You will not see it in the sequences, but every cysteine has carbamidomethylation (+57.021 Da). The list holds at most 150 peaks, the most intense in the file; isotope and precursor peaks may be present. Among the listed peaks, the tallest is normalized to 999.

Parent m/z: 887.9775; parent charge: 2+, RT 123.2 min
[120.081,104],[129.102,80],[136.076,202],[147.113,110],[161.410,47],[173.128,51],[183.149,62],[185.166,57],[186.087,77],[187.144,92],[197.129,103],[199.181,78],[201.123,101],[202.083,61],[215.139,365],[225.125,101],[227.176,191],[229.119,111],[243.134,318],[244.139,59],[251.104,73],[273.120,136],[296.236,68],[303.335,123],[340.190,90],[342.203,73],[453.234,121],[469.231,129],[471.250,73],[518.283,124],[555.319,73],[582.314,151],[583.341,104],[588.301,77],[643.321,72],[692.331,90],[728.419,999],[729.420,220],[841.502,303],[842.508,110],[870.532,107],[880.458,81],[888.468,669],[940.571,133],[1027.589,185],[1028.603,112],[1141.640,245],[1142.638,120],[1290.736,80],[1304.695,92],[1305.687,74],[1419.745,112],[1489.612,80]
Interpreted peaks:
129.102,y1-H2O
136.076,imm(Y)
147.113,y1
199.181,int. LL-CO
201.123,int. LD-CO
202.083,int. NS
215.139,a2
225.125,b2-H2O
227.176,int. LL
229.119,int. LD
243.134,b2
244.139,b2 isotope
340.190,int. PIE
342.203,int. LLD
453.234,b4-H2O
469.231,int. PIEE
471.250,b4
518.283,y4
582.314,int. PIEEL
728.419,y6
729.420,y6 isotope
841.502,y7
842.508,y7 isotope
940.571,y8
1141.640,y10
1142.638,y10 isotope
1419.745,y12
Candidate: ELLDYNSVIPIEELK
Confidence in the match: 99%
Alternatives: n/a
Formula: C81H131N17O27; Calculated mass: 1773.9400 Da; Error: +0.2 ppm; Intensity explained: 62%; Backbone bonds with an ion: 9 of 14

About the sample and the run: The proteins had been digested by trypsin. Method used for fragmentation: HCD.